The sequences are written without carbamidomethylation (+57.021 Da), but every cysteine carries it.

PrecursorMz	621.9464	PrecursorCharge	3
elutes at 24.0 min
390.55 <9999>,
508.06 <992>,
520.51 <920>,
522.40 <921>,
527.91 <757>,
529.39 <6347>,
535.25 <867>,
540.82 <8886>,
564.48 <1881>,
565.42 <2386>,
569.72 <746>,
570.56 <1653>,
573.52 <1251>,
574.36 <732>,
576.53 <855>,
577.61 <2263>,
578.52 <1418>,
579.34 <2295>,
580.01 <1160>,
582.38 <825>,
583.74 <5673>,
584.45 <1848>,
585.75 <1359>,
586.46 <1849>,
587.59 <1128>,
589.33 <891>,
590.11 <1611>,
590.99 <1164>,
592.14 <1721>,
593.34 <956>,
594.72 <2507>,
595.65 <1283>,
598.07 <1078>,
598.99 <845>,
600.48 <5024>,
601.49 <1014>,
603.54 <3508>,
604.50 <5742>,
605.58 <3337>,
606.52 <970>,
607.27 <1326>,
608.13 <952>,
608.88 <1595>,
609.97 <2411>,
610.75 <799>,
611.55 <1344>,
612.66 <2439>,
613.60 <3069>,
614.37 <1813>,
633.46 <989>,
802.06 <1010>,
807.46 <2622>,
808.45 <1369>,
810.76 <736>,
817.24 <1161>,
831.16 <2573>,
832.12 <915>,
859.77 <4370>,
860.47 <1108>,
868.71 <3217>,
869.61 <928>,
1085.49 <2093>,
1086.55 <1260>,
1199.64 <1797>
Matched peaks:
390.55 → y8++
529.39 → y10++
540.82 → y14+++
564.48 → b4
569.72 → b9-H2O++
583.74 → y15+++
607.27 → b10++
633.46 → y6-H2O
807.46 → b6
808.45 → b6 13C
810.76 → y14++
831.16 → b14++
859.77 → b15++
1085.49 → b8
1086.55 → b8 13C
Ranking: {"DEYRQDYDAGR[Methyl]GGYGK": "98%"}
Mods: methylation on R11 | Monoisotopic mass: 1862.8184 Da | Mass error: -0.5 ppm | Share of listed intensity explained: 38% | Cleavages seen: 8 of 15 | Taxon: Homo sapiens | Measured neutral mass: 1862.817 Da | Order not fixed by the main ion series: Y3-R4, Q5-D6, Y7-D8, A9-G10, R11-Y14

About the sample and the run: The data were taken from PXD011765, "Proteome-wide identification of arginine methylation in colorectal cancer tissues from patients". The material is from Homo sapiens. Recorded for this sample: material: colon tumour tissue, pooled from 10 patients; clinical group: colorectal cancer stage II and III. The enzyme used for digestion was trypsin. Peptides were fragmented with CID and the spectra were recorded on LTQ Orbitrap Velos. Fragment tolerance: 0.5 m/z.